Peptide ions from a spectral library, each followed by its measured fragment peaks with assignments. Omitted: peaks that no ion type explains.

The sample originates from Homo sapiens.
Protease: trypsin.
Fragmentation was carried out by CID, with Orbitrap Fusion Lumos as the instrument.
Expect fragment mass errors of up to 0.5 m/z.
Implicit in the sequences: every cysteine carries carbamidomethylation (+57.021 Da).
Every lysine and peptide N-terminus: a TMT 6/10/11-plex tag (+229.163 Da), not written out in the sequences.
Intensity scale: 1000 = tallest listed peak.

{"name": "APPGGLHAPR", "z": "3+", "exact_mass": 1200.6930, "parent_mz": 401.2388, "peak_mz": [175.07, 240.70, 272.17, 301.19, 325.80, 343.15, 395.34, 430.51, 451.34, 465.84, 480.28, 481.29, 552.23, 609.34, 610.30, 650.38, 722.47, 723.46], "intensity": [186, 1000, 299, 233, 279, 917, 429, 620, 148, 199, 753, 200, 134, 568, 225, 63, 637, 268], "annotation": ["y1", "y4^2", "y2", "b1", "y6^2", "y3", "prec-H2O^3", "b7^2", "y9^2", "b8^2", "y4", "y4 M+1", "b4", "b5", "b5 M+1", "y6", "b6", "b6 M+1"]}
Match confidence: 99%

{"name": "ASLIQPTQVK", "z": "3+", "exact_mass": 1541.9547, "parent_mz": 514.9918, "peak_mz": [376.31, 392.53, 401.26, 470.88, 475.35, 509.02, 584.40, 603.34, 614.42, 742.45, 801.47, 929.59], "intensity": [134, 113, 247, 109, 74, 1000, 205, 49, 60, 230, 55, 59], "annotation": ["y1", "y5-H2O^2", "y5^2", "b7^2", "y2", "prec-H2O^3", "b9^2", "y3", "b4", "b5", "y5", "y6"]}
Match confidence: 99%

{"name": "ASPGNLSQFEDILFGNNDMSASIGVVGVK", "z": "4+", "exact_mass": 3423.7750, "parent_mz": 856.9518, "peak_mz": [376.30, 388.24, 475.31, 476.16, 532.41, 533.38, 631.40, 632.41, 688.52, 730.65, 769.34, 770.34, 787.53, 788.60, 801.60, 810.64, 839.12, 875.25, 903.37, 912.64, 969.26, 984.41, 1017.61, 1075.22, 1140.82, 1145.51, 1146.47, 1210.83, 1310.88, 1375.64], "intensity": [351, 69, 382, 60, 1000, 183, 284, 72, 250, 58, 140, 62, 142, 58, 921, 146, 491, 683, 176, 386, 181, 799, 618, 59, 157, 167, 66, 172, 104, 75], "annotation": ["y1", "b2", "y2", "y2 M+1", "y3", "y3 M+1", "y4", "y4 M+1", "b11^2", "y5", "b6", "b6 M+1", "y6", "y6 M+1", "b13^2 or y14-H2O^2", "y14^2", "y15^2", "b14^2", "b15^2 or y16-H2O^2", "y16^2", "y17^2", "b8", "b17^2", "b18^2", "b19^2", "y10", "y10 M+1", "b21-H2O^2", "b23-H2O^2", "b11"]}
Match confidence: 99%

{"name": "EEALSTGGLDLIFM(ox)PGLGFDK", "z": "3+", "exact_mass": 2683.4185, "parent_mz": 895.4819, "peak_mz": [376.22, 481.97, 658.46, 672.41, 695.46, 696.39, 715.12, 788.63, 862.15, 884.49, 962.55, 995.75, 1109.68, 1110.52, 1155.24, 1256.61, 1315.64, 1428.71, 1429.71, 1722.81, 1723.85], "intensity": [333, 408, 283, 145, 293, 115, 498, 648, 811, 140, 1000, 169, 201, 142, 571, 220, 120, 172, 129, 221, 181], "annotation": ["y1", "y7^2", "b11^2", "b4", "y4", "y4 M+1", "b12^2", "b13^2", "b14^2", "y14^2", "y7", "b17^2", "y8", "y8 M+1", "b20^2", "y9", "b11", "b12", "b12 M+1", "b14", "b14 M+1"]}
Match confidence: 99%

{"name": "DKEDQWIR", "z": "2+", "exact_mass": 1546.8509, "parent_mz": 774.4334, "peak_mz": [345.28, 537.80, 584.31, 585.33, 602.38, 603.41, 630.82, 687.42, 717.36, 765.56, 831.52, 928.57, 946.51, 947.36, 1203.76, 1260.65, 1373.72], "intensity": [30, 25, 30, 51, 1000, 48, 41, 88, 69, 129, 83, 30, 543, 46, 34, 34, 80], "annotation": ["b1", "b5^2", "y4-H2O", "y4-NH3", "y4", "y4 M+1", "b6^2", "b7^2", "y5", "prec-H2O^2", "b3", "b4-H2O", "b4", "b4 M+1", "y7", "b6", "b7"]}
Match confidence: 99%

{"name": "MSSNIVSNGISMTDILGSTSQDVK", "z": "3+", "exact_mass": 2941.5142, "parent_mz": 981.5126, "peak_mz": [376.37, 377.31, 475.34, 590.36, 718.42, 719.50, 762.40, 805.52, 806.46, 861.50, 862.47, 890.36, 906.56, 947.23, 993.54, 994.62, 1041.81, 1050.52, 1051.54, 1113.23, 1163.52, 1164.70, 1232.66], "intensity": [1000, 163, 430, 354, 406, 227, 449, 696, 328, 818, 504, 263, 440, 595, 366, 280, 152, 767, 628, 163, 308, 249, 663], "annotation": ["y1", "y1 M+1", "y2", "y3", "y4", "y4 M+1", "b5", "y5", "y5 M+1", "b6", "b6 M+1", "b15^2", "y6", "b16^2", "y7", "y7 M+1", "y18^2", "y8", "y8 M+1", "b20^2", "y9", "y9 M+1", "b10"]}
Match confidence: 99%